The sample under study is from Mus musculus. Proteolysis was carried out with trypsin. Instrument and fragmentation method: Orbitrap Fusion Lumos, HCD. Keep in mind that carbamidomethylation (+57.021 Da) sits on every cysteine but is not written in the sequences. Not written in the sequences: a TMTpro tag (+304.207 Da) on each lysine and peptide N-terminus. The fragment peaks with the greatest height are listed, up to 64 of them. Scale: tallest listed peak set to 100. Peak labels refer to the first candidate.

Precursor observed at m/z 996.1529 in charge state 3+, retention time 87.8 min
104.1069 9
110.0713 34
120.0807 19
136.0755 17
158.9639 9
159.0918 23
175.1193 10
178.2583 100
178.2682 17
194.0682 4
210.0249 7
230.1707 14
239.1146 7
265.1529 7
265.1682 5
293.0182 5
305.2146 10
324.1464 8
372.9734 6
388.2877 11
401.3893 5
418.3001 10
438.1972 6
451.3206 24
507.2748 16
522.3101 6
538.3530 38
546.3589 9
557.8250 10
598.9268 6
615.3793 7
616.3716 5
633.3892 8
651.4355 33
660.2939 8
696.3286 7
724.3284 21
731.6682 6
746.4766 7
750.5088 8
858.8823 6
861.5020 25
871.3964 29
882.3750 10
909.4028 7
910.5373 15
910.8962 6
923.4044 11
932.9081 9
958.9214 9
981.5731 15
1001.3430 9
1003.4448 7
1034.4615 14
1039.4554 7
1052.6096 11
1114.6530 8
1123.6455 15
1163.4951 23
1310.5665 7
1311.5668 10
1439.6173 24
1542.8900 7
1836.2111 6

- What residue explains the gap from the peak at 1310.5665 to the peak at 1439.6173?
  The difference is 129.0508, which corresponds to glutamate (E), residue mass 129.0426.

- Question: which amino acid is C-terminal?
  The residue is lysine (K).

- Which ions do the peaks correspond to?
  * 451.3206 = y1
* 538.3530 = y2
* 651.4355 = y3
* 750.5088 = y4
* 910.5373 = y5
* 981.5731 = y6
* 1052.6096 = y7
* 1123.6455 = y8
* 507.2748 = b2
* 724.3284 = b4
* 871.3964 = b5
* 1034.4615 = b6
* 1163.4951 = b7
* 1310.5665 = b8
* 1439.6173 = b9
* 1003.4448 = b14(2+)
* 923.4044 = b12-H2O(2+)
* 958.9214 = b13-H2O(2+)
* 696.3286 = a4
* 239.1146 = internal-HT
* 324.1464 = internal-WH
* 110.0713 = immonium H
* 120.0807 = immonium F
* 136.0755 = immonium Y
* 159.0918 = immonium W
* 305.2146 = intact tag
* 1311.5668 = b8 iso1

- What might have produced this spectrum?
  SDGCFYEFEWHTAAACVLSK
Estimated probability: 0.99

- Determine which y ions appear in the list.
  y1, y2, y3, y4, y5, y6, y7 and y8.

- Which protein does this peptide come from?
  Cation-independent mannose-6-phosphate receptor (Igf2r, Q07113), residues 596 to 615.

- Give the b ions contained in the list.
  b2, b4, b5, b6, b7, b8, b9 and b14.